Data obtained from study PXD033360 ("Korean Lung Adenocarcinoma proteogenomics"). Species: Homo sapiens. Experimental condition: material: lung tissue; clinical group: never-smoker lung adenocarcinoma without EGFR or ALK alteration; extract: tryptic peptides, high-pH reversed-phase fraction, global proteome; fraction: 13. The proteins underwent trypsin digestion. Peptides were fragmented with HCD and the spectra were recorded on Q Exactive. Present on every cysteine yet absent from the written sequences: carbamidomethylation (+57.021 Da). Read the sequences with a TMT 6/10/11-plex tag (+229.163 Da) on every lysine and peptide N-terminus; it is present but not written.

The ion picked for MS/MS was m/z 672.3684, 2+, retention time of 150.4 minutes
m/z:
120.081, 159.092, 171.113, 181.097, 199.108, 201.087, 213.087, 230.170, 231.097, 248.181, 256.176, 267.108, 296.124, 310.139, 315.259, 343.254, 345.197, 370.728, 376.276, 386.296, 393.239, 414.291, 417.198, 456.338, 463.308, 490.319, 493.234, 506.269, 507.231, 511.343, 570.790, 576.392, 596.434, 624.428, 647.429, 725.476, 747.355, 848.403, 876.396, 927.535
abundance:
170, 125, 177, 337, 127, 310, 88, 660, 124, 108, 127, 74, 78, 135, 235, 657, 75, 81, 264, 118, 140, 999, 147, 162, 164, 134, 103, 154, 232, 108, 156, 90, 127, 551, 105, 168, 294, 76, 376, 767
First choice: LAPITSDPTEA
Chance of being right: 0.99
Alternative assignments: n/a
Explained intensity: 62%
Backbone bonds with an ion: 6 of 10
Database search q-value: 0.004
Protein: Pyruvate kinase PKM (PKM, P14618)
Protein positions: 401-411
Neutral mass: 1342.722 Da
Cleavage: one end was not made by the enzyme
Residues whose order the peaks leave open: S6-D7, P8-A11
Peak assignments:
417.20,y4
343.25,b1
414.29,b2
511.34,b3
624.43,b4
725.48,b5
927.54,b7
201.09,y2-H2O
315.26,a1
386.30,a2
596.43,a4
171.11,internal PT-CO
181.10,internal PT-H2O
199.11,internal PT
213.09,internal DP
231.10,internal TE
230.17,whole tag